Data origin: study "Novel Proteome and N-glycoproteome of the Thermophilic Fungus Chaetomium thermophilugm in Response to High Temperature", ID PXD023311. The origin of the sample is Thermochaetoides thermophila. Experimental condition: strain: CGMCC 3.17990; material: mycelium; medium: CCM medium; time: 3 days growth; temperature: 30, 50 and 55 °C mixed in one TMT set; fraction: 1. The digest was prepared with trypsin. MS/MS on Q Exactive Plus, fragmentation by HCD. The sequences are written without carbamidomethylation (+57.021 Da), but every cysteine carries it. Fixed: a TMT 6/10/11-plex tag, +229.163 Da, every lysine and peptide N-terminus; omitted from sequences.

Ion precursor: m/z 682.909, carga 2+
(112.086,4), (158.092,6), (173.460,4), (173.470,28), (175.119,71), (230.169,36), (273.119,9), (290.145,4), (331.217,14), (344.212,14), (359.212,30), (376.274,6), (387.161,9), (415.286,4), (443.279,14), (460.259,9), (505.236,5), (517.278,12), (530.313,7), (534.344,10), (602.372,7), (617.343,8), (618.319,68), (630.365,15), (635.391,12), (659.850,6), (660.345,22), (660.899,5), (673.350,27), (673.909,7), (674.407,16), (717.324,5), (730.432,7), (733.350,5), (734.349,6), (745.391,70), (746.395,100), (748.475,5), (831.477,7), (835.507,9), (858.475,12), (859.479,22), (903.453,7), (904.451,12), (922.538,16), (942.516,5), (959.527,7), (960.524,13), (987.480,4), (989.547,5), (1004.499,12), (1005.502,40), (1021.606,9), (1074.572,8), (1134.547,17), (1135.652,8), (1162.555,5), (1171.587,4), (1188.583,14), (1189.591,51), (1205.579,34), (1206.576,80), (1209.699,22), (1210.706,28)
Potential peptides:
1) NVSSLTGTK: 0.90
PTMs: only the fixed ones; Calculated mass: 1363.8077 Da; Matched intensity: 15%; Backbone bonds with an ion: 7 of 8; Source protein: Prohibitin (CTHT_0057460, G0SCJ5); Protein positions: 107-115; Organism: Chaetomium thermophilum; Measured neutral mass: 1363.803 Da; Stretches of unproven order: G7-T8
Identified fragments:
(112.086,4) unassigned, (158.092,6) unassigned, (173.460,4) unassigned, (173.470,28) unassigned, (175.119,71) unassigned, (230.169,36) tag ion, (273.119,9) unassigned, (290.145,4) unassigned, (331.217,14) unassigned, (344.212,14) b1+, (359.212,30) unassigned, (376.274,6) y1+, (387.161,9) unassigned, (415.286,4) a2+, (443.279,14) b2+, (460.259,9) unassigned, (505.236,5) unassigned, (517.278,12) unassigned, (530.313,7) b3+, (534.344,10) y3+, (602.372,7) unassigned, (617.343,8) b4+, (618.319,68) unassigned, (630.365,15) unassigned, (635.391,12) y4+, (659.850,6) unassigned, (660.345,22) unassigned, (660.899,5) unassigned, (673.350,27) unassigned, (673.909,7) precursor-H2O++, (674.407,16) unassigned, (717.324,5) unassigned, (730.432,7) b5+, (733.350,5) unassigned, (734.349,6) unassigned, (745.391,70) unassigned, (746.395,100) unassigned, (748.475,5) y5+, (831.477,7) b6+, (835.507,9) y6+, (858.475,12) unassigned, (859.479,22) unassigned, (903.453,7) unassigned, (904.451,12) unassigned, (922.538,16) y7+, (942.516,5) unassigned, (959.527,7) unassigned, (960.524,13) unassigned, (987.480,4) unassigned, (989.547,5) b8+, (1004.499,12) unassigned, (1005.502,40) unassigned, (1021.606,9) y8+, (1074.572,8) unassigned, (1134.547,17) unassigned, (1135.652,8) unassigned, (1162.555,5) unassigned, (1171.587,4) unassigned, (1188.583,14) unassigned, (1189.591,51) unassigned, (1205.579,34) unassigned, (1206.576,80) unassigned, (1209.699,22) unassigned, (1210.706,28) unassigned
Likely co-fragmented peptide: ETGIDLTNDR, 2+, precursor 681.85. Ions: 175.119 y1+ | 290.145 y2+ | 460.259 b2+ | 505.236 y4+ | 517.278 b3+ | 618.319 y5+ | 630.365 b4+ | 733.350 y6+ | 745.391 b5+ | 858.475 b6+ | 903.453 y8+ | 959.527 b7+ | 1004.499 y9+